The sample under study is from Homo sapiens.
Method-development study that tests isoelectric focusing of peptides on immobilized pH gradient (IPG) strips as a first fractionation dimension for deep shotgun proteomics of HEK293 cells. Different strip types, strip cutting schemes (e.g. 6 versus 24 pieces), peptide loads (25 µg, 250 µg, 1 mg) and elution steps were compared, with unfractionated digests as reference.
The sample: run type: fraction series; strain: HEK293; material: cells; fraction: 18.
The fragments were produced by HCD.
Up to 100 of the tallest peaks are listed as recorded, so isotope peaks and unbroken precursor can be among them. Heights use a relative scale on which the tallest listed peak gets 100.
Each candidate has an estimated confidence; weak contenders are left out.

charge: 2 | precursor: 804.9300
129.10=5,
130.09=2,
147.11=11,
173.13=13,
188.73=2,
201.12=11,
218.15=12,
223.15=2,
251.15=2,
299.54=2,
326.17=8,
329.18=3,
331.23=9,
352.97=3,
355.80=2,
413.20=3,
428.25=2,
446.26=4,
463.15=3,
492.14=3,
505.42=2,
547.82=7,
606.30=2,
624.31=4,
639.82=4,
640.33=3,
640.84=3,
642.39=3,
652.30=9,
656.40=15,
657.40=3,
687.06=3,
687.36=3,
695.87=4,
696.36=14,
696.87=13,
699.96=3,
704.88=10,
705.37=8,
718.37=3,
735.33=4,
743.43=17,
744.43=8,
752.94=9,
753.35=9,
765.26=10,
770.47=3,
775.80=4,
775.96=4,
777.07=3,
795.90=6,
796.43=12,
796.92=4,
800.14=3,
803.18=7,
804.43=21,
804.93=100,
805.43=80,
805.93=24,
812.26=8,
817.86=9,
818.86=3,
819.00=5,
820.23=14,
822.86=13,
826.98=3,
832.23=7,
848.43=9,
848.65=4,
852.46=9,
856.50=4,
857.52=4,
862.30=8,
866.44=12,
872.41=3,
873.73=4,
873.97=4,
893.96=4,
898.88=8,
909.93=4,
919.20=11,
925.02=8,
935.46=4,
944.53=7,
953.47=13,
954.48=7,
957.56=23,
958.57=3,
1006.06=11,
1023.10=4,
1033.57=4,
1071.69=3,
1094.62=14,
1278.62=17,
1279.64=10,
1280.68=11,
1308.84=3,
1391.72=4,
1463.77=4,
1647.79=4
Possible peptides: {"SIQGQ(+0.98)HTISPLDLAK": 0.99}
Modifications: deamidation on Q5; Calculated mass: 1607.8519 Da; Intensity explained: 63%; Cleavages seen: 11 of 14; Protein: Poly(rC)-binding protein 1 (PCBP1, Q15365); Location: 223-237; Species: Homo sapiens; Measured neutral mass: 1607.845 Da; Order not fixed by the main ion series: S1-I2, G4-Q5, P10-L11
Identified fragments:
129.10	y1-H2O
130.09	y1-NH3
147.11	y1
173.13	a2
201.12	b2
218.15	y2
326.17	int PLD
329.18	b3
331.23	y3
428.25	y4-H2O
446.26	y4
547.82	y10 2+
624.31	a6
639.82	b12 2+
640.84	y12 2+
652.30	b6
656.40	y6
657.40	y6 iso1
687.36	b13-H2O 2+
695.87	y13-H2O 2+
696.36	b13 2+
696.87	b13 2+ iso1
704.88	y13 2+
705.37	y13 2+ iso1
735.33	b7-H2O
743.43	y7
744.43	y7 iso1
753.35	b7
796.43	prec-NH3 2+
796.92	prec-NH3 2+ iso1
804.93	prec 2+
805.43	prec 2+ iso1
848.43	b8-H2O
856.50	y8
866.44	b8
935.46	b9-H2O
953.47	b9
954.48	b9 iso1
957.56	y9
958.57	y9 iso1
1094.62	y10
1278.62	b12
1280.68	y12
1391.72	b13